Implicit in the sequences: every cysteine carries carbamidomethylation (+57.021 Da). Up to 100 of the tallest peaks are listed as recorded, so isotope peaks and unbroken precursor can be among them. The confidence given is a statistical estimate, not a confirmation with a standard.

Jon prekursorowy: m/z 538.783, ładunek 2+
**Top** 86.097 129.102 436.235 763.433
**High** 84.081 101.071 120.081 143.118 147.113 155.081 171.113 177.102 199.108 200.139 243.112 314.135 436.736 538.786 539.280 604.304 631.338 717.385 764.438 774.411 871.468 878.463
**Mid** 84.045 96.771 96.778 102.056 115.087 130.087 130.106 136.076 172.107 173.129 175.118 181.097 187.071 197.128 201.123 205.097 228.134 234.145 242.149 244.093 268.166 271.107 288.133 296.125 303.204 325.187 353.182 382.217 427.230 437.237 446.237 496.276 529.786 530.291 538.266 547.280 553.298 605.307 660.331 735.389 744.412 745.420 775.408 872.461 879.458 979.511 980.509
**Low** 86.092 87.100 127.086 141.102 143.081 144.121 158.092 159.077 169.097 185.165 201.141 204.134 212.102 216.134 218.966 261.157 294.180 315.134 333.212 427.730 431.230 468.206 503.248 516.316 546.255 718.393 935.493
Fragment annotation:
147.113: y1
234.145: y2
333.212: y3
496.276: y4
553.298: y5
763.433: y7
382.217: y7^2+
878.463: y8
979.511: y9
199.108: b2
314.135: b3
129.102: y1-H2O
130.087: y1-NH3
216.134: y2-H2O
181.097: b2-H2O
296.125: b3-H2O
171.113: a2
538.786: prec^2+
268.166: internal-PLG
431.230: internal-PLGY
84.081: imm K-NH3
86.097: imm L/I
136.076: imm Y
87.100: imm L/I isotope
130.106: y1-H2O isotope
764.438: y7 isotope
980.509: y9 isotope
Best candidate: PTDPLGYVSK
Chance of being right: 99%
Intensity explained: 36%
Bond coverage: 8 of 9
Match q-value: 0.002
Specificity: one end was not made by the enzyme
Order not shown by the fragments: P4-L5

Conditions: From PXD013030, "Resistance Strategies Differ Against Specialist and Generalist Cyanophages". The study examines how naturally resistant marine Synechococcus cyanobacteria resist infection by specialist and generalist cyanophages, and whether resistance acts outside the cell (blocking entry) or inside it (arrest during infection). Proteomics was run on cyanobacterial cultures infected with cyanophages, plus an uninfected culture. Sample details: organism: Synechococcus; treatment: cyanophage infection. The digesting enzyme was trypsin. The instrument in this experiment was Q Exactive; ions were fragmented by HCD.